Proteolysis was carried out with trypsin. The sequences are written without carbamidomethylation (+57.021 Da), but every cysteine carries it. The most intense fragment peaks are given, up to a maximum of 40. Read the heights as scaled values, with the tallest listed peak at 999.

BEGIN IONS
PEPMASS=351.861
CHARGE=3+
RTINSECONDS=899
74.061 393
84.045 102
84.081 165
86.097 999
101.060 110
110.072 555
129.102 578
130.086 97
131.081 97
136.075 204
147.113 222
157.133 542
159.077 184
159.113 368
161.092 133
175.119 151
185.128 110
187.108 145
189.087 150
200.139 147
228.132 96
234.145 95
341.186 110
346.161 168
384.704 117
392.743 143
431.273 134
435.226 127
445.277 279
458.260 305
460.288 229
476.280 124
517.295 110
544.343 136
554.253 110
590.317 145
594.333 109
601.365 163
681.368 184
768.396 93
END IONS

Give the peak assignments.
147.113 y1; 74.061 y1++; 431.273 y4; 594.333 y5; 681.368 y6; 341.186 y6++; 768.396 y7; 384.704 y7++; 435.226 y8++; 185.128 b2; 129.102 y1-H2O; 130.086 y1-NH3; 157.133 a2; 161.092 int. TS-CO; 189.087 int. TS; 84.081 immonium K-NH3; 86.097 immonium L/I; 136.075 immonium Y

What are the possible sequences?
ALTSSYAGRK [99%]

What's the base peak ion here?
m/z: 86.097 | Ion: immonium L/I | Description: the immonium ion of leucine or isoleucine

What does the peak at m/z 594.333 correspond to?
m/z 594.333 is y5: the last 5 residues (YAGRK), charge 1+.